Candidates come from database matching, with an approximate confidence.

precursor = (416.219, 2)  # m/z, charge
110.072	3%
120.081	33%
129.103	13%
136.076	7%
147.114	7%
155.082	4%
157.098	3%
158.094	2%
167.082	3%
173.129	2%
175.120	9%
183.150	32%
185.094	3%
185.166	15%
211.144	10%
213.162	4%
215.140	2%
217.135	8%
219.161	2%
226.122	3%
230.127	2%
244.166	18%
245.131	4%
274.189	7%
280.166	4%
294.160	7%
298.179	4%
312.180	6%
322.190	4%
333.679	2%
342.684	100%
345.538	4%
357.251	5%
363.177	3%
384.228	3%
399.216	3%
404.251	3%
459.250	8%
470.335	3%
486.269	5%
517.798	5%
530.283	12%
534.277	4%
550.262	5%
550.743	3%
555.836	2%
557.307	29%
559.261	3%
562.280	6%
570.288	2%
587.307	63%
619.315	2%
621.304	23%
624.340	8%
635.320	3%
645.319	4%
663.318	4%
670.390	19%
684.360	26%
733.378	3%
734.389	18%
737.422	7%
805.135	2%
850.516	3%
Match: FPGAHFR, near certain, 99%
Mods: none
Calculated mass: 830.4188 Da
Explained intensity: 47%
Backbone bonds with an ion: 6 of 6
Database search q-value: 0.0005
Source protein: Phosphoribosylamine--glycine ligase (purD, A0A8S0WN31)
Measured neutral mass: 830.423 Da
Cleavage: one end was not made by the enzyme
Identified fragments: 110.072 is immonium H, 120.081 is immonium F, 155.082 is int(PG), 158.094 is y1-NH3, 175.120 is y1, 217.135 is a2, 226.122 is int(PGA), 245.131 is b2, 294.160 is y5++, 322.190 is y2, 342.684 is y6++, 363.177 is int(PGAH), 459.250 is y3, 530.283 is y4, 570.288 is y5-NH3, 587.307 is y5, 684.360 is y6

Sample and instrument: The sample was prepared from Acididesulfobacillus acetoxydans. Sample details: strain: DSM 29876; material: cells; medium: anoxic basal medium with glycerol and yeast extract; time: mid-exponential phase; treatment: nitrate as electron acceptor (20 mM nitrate). The digest was prepared with trypsin. The mass spectrometer used was Orbitrap Exploris 480, with HCD as the fragmentation method.